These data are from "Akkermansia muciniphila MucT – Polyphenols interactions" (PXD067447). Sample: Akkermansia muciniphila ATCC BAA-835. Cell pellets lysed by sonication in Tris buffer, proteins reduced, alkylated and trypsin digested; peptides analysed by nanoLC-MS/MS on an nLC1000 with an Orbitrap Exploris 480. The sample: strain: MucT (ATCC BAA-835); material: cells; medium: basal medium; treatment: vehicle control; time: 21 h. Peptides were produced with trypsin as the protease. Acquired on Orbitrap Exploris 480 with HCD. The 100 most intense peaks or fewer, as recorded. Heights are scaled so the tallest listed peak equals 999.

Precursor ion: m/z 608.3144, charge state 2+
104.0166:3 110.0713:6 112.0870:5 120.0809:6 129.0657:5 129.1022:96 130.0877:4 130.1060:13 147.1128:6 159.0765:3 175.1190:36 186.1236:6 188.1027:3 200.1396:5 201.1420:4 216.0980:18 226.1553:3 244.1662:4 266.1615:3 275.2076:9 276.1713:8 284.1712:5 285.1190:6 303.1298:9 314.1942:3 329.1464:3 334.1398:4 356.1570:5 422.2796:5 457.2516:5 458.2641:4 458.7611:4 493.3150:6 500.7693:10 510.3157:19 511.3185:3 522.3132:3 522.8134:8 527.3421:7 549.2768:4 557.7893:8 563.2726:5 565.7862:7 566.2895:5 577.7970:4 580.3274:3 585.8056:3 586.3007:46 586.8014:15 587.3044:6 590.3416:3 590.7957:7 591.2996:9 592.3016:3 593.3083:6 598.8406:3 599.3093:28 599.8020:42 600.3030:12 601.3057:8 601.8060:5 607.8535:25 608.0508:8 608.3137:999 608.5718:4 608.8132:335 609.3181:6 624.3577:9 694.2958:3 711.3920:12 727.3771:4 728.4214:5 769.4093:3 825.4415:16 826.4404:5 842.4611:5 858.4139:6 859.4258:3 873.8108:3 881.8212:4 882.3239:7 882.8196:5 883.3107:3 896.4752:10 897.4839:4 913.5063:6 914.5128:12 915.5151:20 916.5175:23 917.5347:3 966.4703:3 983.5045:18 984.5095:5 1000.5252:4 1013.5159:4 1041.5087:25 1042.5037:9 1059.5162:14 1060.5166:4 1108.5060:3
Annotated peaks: 175.1190 y1, 527.3421 y4, 728.4214 y6, 842.4611 y7, 913.5063 y8, 457.2516 y8^2+, 1000.5252 y9, 500.7693 y9^2+, 557.7893 y10^2+, 216.0980 b2, 303.1298 b3, 1041.5087 b10, 314.1942 y2-17, 510.3157 y4-17, 624.3577 y5-17, 711.3920 y6-17, 825.4415 y7-17, 896.4752 y8-17, 983.5045 y9-17, 549.2768 y10-17^2+, 285.1190 b3-18, 356.1570 b4-18, 188.1027 a2, 1013.5159 a10, 599.3093 prec-18^2+, 599.8020 prec-17^2+, 608.3137 prec^2+, 159.0765 int. SA, 112.0870 R-17 immonium, 511.3185 y4-17 M+1, 600.3030 prec-17^2+ M+1, 608.8132 prec^2+ M+1, 609.3181 prec^2+ M+2, 826.4404 y7-17 M+1, 897.4839 y8-17 M+1, 984.5095 y9-17 M+1, 1042.5037 b10 M+1
ID: TNSANSNPVRR
Probability: 0.99
Not ruled out: none
Modifications: none | Chemical formula: C47H82N20O18 | Monoisotopic mass: 1214.6116 Da | Share of listed intensity explained: 77% | Bond coverage: 7 of 10 | Protein match: Tetratricopeptide TPR_2 repeat protein (Amuc_0025, B2UL83) | Location: 215-225 | Organism: Akkermansia muciniphila | Precursor neutral mass: 1214.614 Da | Residues whose order the peaks leave open: S6-N7, P8-R10